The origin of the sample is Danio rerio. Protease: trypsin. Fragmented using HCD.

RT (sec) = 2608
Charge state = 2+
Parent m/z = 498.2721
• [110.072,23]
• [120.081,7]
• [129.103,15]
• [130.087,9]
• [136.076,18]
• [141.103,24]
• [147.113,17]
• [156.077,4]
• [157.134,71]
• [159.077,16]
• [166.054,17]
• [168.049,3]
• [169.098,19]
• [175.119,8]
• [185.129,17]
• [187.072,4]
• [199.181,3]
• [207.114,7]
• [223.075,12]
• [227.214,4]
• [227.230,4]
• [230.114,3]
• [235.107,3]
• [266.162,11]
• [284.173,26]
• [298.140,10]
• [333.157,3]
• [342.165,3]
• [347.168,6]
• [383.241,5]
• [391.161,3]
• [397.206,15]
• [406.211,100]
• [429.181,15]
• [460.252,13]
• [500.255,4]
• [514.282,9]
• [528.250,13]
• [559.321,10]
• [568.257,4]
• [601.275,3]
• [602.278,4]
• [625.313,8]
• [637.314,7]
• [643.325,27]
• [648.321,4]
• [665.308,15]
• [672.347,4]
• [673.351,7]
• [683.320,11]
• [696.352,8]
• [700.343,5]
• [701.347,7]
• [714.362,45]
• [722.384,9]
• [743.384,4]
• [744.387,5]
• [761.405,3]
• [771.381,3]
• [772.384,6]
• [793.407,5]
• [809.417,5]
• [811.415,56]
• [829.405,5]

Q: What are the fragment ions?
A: 147.113 (y1 +K), 284.173 (y2 +H), 383.241 (y3 +V), 514.282 (y4 +M), 643.325 (y5 +E), 714.362 (y6 +A), 811.415 (y7 +P), 406.211 (y7(2+)), 185.129 (b2 +AL), 129.103 (y1-H2O), 130.087 (y1-NH3), 266.162 (y2-H2O), 625.313 (y5-H2O), 696.352 (y6-H2O), 793.407 (y7-H2O), 397.206 (y7-H2O(2+)), 157.134 (a2), 141.103 (internal PA-CO), 169.098 (internal PA), 298.140 (internal PAE), 429.181 (internal PAEM), 528.250 (internal PAEMV), 665.308 (internal PAEMVH), 110.072 (Imm-H)

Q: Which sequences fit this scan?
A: ALPAEMVHK
Estimated confidence: confident, 99%
Close rivals: none found

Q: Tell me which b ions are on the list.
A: b2.

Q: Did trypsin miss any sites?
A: Missed cleavages: none.

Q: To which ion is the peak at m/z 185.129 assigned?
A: Peak m/z 185.129 -> b2: the first 2 residues (AL), charge 1+.